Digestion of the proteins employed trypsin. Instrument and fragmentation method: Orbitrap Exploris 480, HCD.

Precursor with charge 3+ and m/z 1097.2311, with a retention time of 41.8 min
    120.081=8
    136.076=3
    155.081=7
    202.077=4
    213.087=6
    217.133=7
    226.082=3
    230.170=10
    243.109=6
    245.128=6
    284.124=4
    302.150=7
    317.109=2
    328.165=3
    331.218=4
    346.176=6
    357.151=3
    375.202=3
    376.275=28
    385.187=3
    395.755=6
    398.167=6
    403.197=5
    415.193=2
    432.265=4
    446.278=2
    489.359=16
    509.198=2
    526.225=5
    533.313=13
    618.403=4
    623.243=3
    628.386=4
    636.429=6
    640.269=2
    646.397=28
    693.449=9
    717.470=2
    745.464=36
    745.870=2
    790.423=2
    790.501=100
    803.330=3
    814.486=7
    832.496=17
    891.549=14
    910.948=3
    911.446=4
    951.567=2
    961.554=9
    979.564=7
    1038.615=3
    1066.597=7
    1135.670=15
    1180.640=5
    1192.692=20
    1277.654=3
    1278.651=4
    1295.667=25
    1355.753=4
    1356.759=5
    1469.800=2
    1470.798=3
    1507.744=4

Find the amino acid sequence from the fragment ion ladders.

The 3+ precursor at m/z 1097.2311 corresponds to a neutral mass of 3288.671 Da.

Starting from water plus a proton (19.018), the y series reads from the C-terminus:
y1 376.275: +357.257 = K(+229.16)
y2 489.359: +113.084 = L/I
y3 636.429: +147.070 = F
y4 693.449: +57.020 = G
y5 790.501: +97.052 = P
y6 891.549: +101.048 = T
y7 1038.615: +147.066 = F
y8 1135.670: +97.055 = P
y9 1192.692: +57.022 = G
y10 1355.753: +163.061 = Y
y11 1469.800: +114.047 = N
Remainder from the last y ion to MH+: 1819.88 = a gap of unknown composition

b series (read from the N-terminus; start 1.007, a proton):
b1 331.218: +330.211 = T with the terminal +229.16
b2 432.265: +101.047 = T
b3 533.313: +101.048 = T
b4 646.397: +113.084 = L/I
b5 745.464: +99.067 = V
b6 832.496: +87.032 = S
b7 979.564: +147.068 = F
b8 1066.597: +87.033 = S
b9 1180.640: +114.043 = N
b10 1295.667: +115.027 = D
b12 1507.744: +212.077 = a gap that fits D + P (order open)

The complement of y 1469.800 lies 313.14 from b 1507.744: a gap of unknown composition

Together the steps give (+229.16)-TTTLVSFSND[212.077 Da][313.14 Da]NYGPFTPGFLK(+229.16), with each open stretch written as its mass. Each L may be isoleucine.

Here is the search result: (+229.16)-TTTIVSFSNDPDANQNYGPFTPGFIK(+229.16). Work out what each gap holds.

- PD: calculated 212.080, observed 212.077
- ANQ: calculated 313.139, observed 313.14
Total: 3288.671 Da calculated, 3288.671 Da from the precursor.

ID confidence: 99%
Interpreted peaks: 120.081: imm(F), 136.076: imm(Y), 155.081: internal GP, 213.087: internal DP, 217.133: internal PF-CO, 230.170: whole tag, 243.109: internal NQ, 245.128: internal PF, 284.124: internal PDA, 302.150: internal GPF, 317.109: internal SND, 328.165: internal PFT-H2O, 331.218: b1, 346.176: internal PFT, 357.151: internal NQN, 376.275: y1, 395.755: y5++, 398.167: internal PDAN, 403.197: internal GPFT, 432.265: b2, 446.278: y6++, 489.359: y2, 526.225: internal PDANQ, 533.313: b3, 618.403: a4, 628.386: b4-H2O, 636.429: y3, 640.269: internal PDANQN, 646.397: b4, 693.449: y4, 717.470: a5, 745.464: b5, 790.423: y12-H2O++, 790.501: y5, 814.486: b6-H2O, 832.496: b6, 891.549: y6, 951.567: a7, 961.554: b7-H2O, 979.564: b7, 1038.615: y7, 1066.597: b8, 1135.670: y8, 1180.640: b9, 1192.692: y9, 1277.654: b10-H2O, 1278.651: b10-NH3, 1295.667: b10, 1355.753: y10, 1356.759: y10 isotope, 1469.800: y11, 1470.798: y11 isotope, 1507.744: b12